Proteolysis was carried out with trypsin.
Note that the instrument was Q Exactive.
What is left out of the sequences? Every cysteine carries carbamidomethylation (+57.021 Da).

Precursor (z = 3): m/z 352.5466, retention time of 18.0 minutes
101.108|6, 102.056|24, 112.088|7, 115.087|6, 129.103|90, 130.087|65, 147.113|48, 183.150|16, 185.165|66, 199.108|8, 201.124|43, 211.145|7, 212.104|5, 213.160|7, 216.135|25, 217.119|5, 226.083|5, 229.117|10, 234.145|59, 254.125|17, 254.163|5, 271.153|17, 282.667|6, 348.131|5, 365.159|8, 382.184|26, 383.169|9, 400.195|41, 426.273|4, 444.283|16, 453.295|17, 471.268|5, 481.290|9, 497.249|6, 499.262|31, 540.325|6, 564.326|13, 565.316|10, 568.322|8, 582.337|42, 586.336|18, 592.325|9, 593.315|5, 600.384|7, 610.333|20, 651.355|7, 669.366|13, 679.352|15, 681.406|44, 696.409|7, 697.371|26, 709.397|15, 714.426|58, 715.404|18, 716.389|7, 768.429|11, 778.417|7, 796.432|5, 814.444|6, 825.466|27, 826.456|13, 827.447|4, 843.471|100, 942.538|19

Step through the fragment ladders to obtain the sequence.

Since the precursor at m/z 352.5466 has charge 3+, its neutral mass is 1054.618 Da.

Take water plus a proton (19.018) as the start and read the y series from the C-terminus:
y1 147.113: +128.095 = K
y2 234.145: +87.032 = S
y4 444.283: +210.138 = a mass that would fit L/I + P
y5 600.384: +156.101 = R
y6 714.426: +114.042 = N
y7 843.471: +129.045 = E
y8 942.538: +99.067 = V
Last y ion to MH+: 113.09 = L/I

The b series goes from the N-terminus, and its starting value is a proton (1.007):
b2 213.160: +212.153 = a mass that would fit L/I + V
b? 709.397: +496.237 = unidentified residues
From the final b ion to the whole peptide (MH+ minus water): 328.22 = unidentified residues

From b 709.397, y 444.283 and the neutral mass: 97.05 = P
From b 709.397, y 234.145 and the neutral mass: 113.09 = L/I

Peptide: IVENRPISK | calculated mass: 1054.613 Da. The steps do not tell L from I, so the letters chosen there are not shown by the ladders.

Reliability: very strong, 99%
Annotation: 843.471 y7, 129.103 y1-H2O, 185.165 a2, 130.087 y1-NH3, 234.145 y2, 714.426 y6, 147.113 y1, 681.406 a6, 201.124 int. IS, 400.195 int. ENR, 499.262 int. VENR, 825.466 y7-H2O, 382.184 int. ENR-H2O, 216.135 y2-H2O, 102.056 imm(E), 942.538 y8, 271.153 int. NR, 444.283 y4, 183.150 int. PI-CO, 709.397 b6, 229.117 int. VE, 481.290 int. NRPI, 112.088 imm(R-NH3), 213.160 b2, 600.384 y5, 211.145 int. PI, 497.249 int. ENRP, 101.108 imm(K), 217.119 y2-NH3, 254.163 int. RP, 426.273 y4-H2O